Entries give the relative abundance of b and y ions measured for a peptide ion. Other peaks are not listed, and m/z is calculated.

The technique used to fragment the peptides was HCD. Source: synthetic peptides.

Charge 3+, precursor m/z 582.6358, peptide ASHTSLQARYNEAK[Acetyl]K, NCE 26
147.113 ... 14 <y1>
159.076 ... 2 <b2>
296.135 ... 17 <b3>
317.218 ... 7 <y2>
388.255 ... 7 <y3>
397.183 ... 9 <b4>
511.275 ... 2 <y8^2>
575.304 ... 2 <y9^2>
631.846 ... 11 <y10^2>
675.362 ... 43 <y11^2>
679.826 ... 10 <b12^2>
715.345 ... 10 <b13^2>
725.886 ... 100 <y12^2>
794.404 ... 15 <y6>
800.397 ... 15 <b14^2>

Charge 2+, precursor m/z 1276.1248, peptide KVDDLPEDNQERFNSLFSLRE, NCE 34
148.060 ... 2 <y1>
228.171 ... 12 <b2>
304.162 ... 22 <y2>
343.198 ... 50 <b3>
417.246 ... 19 <y3>
458.225 ... 47 <b4>
504.278 ... 33 <y4>
571.309 ... 29 <b5>
634.841 ... 12 <y10^2>
651.346 ... 21 <y5>
699.362 ... 7 <y11^2>
763.392 ... 7 <y12^2>
764.430 ... 12 <y6>
797.404 ... 7 <b7>
820.413 ... 100 <y13^2>
851.462 ... 14 <y7>
877.926 ... 21 <y14^2>
894.413 ... 3 <b15^2>
912.431 ... 21 <b8>
965.505 ... 21 <y8>
990.974 ... 12 <y16^2>
1047.516 ... 48 <y17^2>
1105.030 ... 9 <y18^2>
1112.573 ... 21 <y9>
1154.532 ... 9 <b10>

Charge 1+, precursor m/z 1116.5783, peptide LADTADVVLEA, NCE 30
185.128 ... 7 <b2>
300.155 ... 23 <b3>
332.182 ... 4 <y3>
401.203 ... 18 <b4>
472.240 ... 13 <b5>
587.267 ... 70 <b6>
686.336 ... 100 <b7>
785.404 ... 42 <b8>
898.488 ... 9 <b9>

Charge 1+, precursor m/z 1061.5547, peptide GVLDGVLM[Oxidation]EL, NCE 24
270.181 ... 1 <b3>
385.208 ... 7 <b4>
408.180 ... 25 <y3>
442.230 ... 3 <b5>
521.264 ... 98 <y4>
541.298 ... 52 <b6>
620.332 ... 8 <y5>
654.382 ... 65 <b7>
677.354 ... 28 <y6>
792.381 ... 38 <y7>
801.417 ... 67 <b8>
905.465 ... 49 <y8>
930.460 ... 100 <b9>

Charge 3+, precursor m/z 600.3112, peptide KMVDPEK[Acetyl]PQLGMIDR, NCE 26
175.119 ... 7 <y1>
359.211 ... 3 <b3>
403.230 ... 4 <y3>
435.723 ... 15 <b7^2>
465.247 ... 83 <y8^2>
474.238 ... 27 <b4>
534.270 ... 17 <y4>
548.279 ... 13 <b9^2>
550.300 ... 15 <y9^2>
591.292 ... 100 <y5>
604.821 ... 11 <b10^2>
633.332 ... 8 <b11^2>
663.348 ... 12 <y11^2>
700.333 ... 13 <b6>
704.376 ... 54 <y6>
832.435 ... 10 <y7>
870.439 ... 74 <b7>
929.487 ... 71 <y8>
1095.550 ... 13 <b9>

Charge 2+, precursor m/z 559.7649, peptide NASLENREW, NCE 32
186.087 ... 36 <b2>
205.097 ... 9 <y1>
273.119 ... 5 <b3>
386.203 ... 1 <b4>
423.709 ... 3 <y6^2>
490.241 ... 4 <y3>
604.284 ... 35 <y4>
733.326 ... 55 <y5>
785.390 ... 2 <b7>
846.410 ... 50 <y6>
914.433 ... 5 <b8>
933.442 ... 100 <y7>
1004.480 ... 6 <y8>